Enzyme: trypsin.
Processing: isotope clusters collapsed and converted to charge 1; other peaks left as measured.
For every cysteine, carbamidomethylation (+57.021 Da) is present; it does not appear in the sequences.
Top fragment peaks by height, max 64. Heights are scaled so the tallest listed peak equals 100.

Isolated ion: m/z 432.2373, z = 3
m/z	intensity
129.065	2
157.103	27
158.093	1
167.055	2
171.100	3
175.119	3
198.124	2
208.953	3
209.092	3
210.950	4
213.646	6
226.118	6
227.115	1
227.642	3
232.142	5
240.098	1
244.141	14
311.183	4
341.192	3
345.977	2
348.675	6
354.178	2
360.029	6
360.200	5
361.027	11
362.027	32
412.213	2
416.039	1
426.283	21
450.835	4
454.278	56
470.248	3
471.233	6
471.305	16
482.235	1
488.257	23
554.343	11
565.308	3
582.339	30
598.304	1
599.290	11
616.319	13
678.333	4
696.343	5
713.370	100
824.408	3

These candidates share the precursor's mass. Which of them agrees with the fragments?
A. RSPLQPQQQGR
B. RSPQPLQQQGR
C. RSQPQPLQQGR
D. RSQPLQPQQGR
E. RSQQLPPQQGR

Choice A, RSPLQPQQQGR. Matches (b and y ions) = 12 for A, 8 for B, 5 for C, 7 for D and 5 for E.

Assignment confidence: firm
Fragment assignments: 158.09 [y1-NH3]; 171.10 [b3++]; 175.12 [y1]; 198.12 [int QP-CO]; 226.12 [int QP]; 227.12 [b2-NH3]; 227.64 [b4++]; 232.14 [y2]; 244.14 [b2]; 341.19 [b3]; 348.68 [y6-NH3++]; 354.18 [int QPQ]; 360.20 [y3]; 426.28 [a4]; 454.28 [b4]; 470.25 [y4-H2O]; 471.23 [y4-NH3]; 482.24 [int QPQQ]; 488.26 [y4]; 554.34 [a5]; 565.31 [b5-NH3]; 582.34 [b5]; 599.29 [y5-NH3]; 616.32 [y5]; 696.34 [y6-NH3]; 713.37 [y6]; 824.41 [y7-NH3]